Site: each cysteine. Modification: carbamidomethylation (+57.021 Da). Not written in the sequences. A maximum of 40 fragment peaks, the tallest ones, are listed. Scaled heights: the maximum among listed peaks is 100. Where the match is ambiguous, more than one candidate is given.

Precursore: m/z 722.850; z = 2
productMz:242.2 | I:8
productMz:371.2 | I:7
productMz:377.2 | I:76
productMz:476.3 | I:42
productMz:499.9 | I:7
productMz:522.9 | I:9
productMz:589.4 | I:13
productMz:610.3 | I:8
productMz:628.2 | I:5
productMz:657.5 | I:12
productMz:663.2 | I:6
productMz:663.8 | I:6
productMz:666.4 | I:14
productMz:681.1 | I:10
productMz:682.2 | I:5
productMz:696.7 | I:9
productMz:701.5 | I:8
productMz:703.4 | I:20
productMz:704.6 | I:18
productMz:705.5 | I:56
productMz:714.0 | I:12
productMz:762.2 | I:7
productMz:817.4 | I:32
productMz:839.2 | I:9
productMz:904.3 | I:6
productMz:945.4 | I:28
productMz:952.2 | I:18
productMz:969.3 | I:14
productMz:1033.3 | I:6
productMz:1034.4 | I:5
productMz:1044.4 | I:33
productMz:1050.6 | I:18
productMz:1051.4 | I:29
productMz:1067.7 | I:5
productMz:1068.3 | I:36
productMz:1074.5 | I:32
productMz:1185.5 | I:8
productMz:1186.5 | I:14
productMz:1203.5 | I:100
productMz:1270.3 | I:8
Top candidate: IQEEQNNLVSDR
P(correct): 99%
Runners-up: none close
Formula: C58H97N19O24
Calculated mass: 1443.6954 Da
Matched intensity: 74%
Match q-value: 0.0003
Taxon: Oryza sativa
Order taken from the database: S10-D11
Assignments:
b2 242.2
b3 371.2
y3 377.2
y4 476.3
y5 589.4
b5-H2O 610.3
b5 628.2
y11-H2O(2+) 657.5
y11(2+) 666.4
y6 703.4
precursor-H2O(2+) 714.0
y7 817.4
b7-NH3 839.2
y8 945.4
b8-NH3 952.2
b8 969.3
b9-H2O 1050.6
b9-NH3 1051.4
b9 1068.3
y9 1074.5
y10-H2O 1185.5
y10-NH3 1186.5
y10 1203.5
b11 1270.3

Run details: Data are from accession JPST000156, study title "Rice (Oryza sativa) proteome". The analysed material came from Oryza sativa. Recorded for this sample: material: undifferentiated cultured cells; extract: tryptic digest; fraction: IEF fraction 1. The digestion used trypsin. Instrument | LTQ Orbitrap. Fragment masses are of low resolution, good to about 0.5 m/z.